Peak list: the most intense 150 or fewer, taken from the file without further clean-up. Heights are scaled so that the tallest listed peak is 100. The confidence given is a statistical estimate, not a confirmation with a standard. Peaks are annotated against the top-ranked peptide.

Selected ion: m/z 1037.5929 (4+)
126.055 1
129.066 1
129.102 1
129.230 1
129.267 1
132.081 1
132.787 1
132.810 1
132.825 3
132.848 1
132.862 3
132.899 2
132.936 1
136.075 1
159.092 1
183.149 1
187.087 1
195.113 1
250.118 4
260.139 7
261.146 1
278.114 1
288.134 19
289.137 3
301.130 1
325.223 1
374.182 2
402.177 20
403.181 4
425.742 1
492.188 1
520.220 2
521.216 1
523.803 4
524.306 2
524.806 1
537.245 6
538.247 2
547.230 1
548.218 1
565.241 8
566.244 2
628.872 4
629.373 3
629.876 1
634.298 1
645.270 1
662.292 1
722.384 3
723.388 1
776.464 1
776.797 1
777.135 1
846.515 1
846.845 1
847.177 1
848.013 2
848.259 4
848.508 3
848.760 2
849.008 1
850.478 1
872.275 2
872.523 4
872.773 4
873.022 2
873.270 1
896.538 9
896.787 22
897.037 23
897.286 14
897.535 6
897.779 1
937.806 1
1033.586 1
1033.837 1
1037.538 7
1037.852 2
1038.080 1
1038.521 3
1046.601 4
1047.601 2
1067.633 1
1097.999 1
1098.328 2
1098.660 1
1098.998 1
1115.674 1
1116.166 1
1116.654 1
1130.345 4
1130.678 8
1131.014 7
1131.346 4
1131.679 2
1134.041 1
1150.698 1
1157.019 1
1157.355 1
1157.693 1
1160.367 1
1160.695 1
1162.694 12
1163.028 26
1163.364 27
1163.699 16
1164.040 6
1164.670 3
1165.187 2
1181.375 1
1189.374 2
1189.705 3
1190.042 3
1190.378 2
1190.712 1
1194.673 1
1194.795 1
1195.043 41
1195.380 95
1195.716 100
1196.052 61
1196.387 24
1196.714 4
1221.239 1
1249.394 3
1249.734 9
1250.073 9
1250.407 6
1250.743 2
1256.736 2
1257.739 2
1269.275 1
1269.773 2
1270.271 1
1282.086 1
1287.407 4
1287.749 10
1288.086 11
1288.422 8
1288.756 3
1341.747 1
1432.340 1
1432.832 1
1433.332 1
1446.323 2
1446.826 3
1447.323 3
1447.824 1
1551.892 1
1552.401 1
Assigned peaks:
| m/z | ion |
|---|---|
| 722.384 | y6 |
| 850.478 | y7 |
| 425.742 | y7++ |
| 1046.601 | y9 |
| 523.803 | y9++ |
| 1256.736 | y11 |
| 628.872 | y11++ |
| 1130.345 | y31+++ |
| 1162.694 | y32+++ |
| 1195.043 | y33+++ |
| 1249.394 | y34+++ |
| 1287.407 | y35+++ |
| 288.134 | b2 |
| 402.177 | b3 |
| 565.241 | b4 |
| 662.292 | b5 |
| 547.230 | b4-H2O |
| 548.218 | b4-NH3 |
| 645.270 | b5-NH3 |
| 260.139 | a2 |
| 374.182 | a3 |
| 537.245 | a4 |
| 634.298 | a5 |
| 195.113 | internal-PP |
| 250.118 | internal-NY-CO |
| 278.114 | internal-NY |
| 301.130 | internal-WN |
| 325.223 | internal-PVK |
| 136.075 | immonium Y |
| 159.092 | immonium W |
| 289.137 | b2 isotope |
| 403.181 | b3 isotope |
| 524.306 | y9++ isotope |
| 524.806 | y9++ 2nd isotope |
| 538.247 | a4 isotope |
| 566.244 | b4 isotope |
| 629.373 | y11++ isotope |
| 629.876 | y11++ 2nd isotope |
| 723.388 | y6 isotope |
| 1047.601 | y9 isotope |
| 1130.678 | y31+++ isotope |
| 1131.014 | y31+++ 2nd isotope |
| 1131.346 | y31+++ 3rd isotope |
| 1163.028 | y32+++ isotope |
| 1163.364 | y32+++ 2nd isotope |
| 1163.699 | y32+++ 3rd isotope |
| 1195.380 | y33+++ isotope |
| 1195.716 | y33+++ 2nd isotope |
| 1196.052 | y33+++ 3rd isotope |
| 1249.734 | y34+++ isotope |
| 1250.073 | y34+++ 2nd isotope |
| 1250.407 | y34+++ 3rd isotope |
| 1257.739 | y11 isotope |
| 1287.749 | y35+++ isotope |
| 1288.086 | y35+++ 2nd isotope |
| 1288.422 | y35+++ 3rd isotope |
Ranking:
- TWNYPPPPVIIRPQPPPPRPVPPSPIPLPVKPSLYRS (0.90)
Mods: none
Molecular formula: C200H308N50O46
Precursor error: +3.0 ppm
Share of listed intensity explained: 71%
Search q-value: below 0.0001
Protein: Uncharacterized protein (Amuc_1426, B2UKX5)
Residues: 241-277
Measured neutral mass: 4146.342 Da
Residues whose order the peaks leave open: T1-W2, P7-I26, P27-L28, P29-V30, P32-S37

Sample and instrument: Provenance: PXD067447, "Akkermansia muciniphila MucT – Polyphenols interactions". The sample material stems from Akkermansia muciniphila ATCC BAA-835. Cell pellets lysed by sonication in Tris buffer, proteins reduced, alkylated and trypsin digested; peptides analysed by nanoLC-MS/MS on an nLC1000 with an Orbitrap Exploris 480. Experimental condition: strain: MucT (ATCC BAA-835); material: cells; medium: basal medium; treatment: vehicle control; time: 12 h. Digestion was done with trypsin. Note that the data were acquired on Orbitrap Exploris 480 with HCD fragmentation.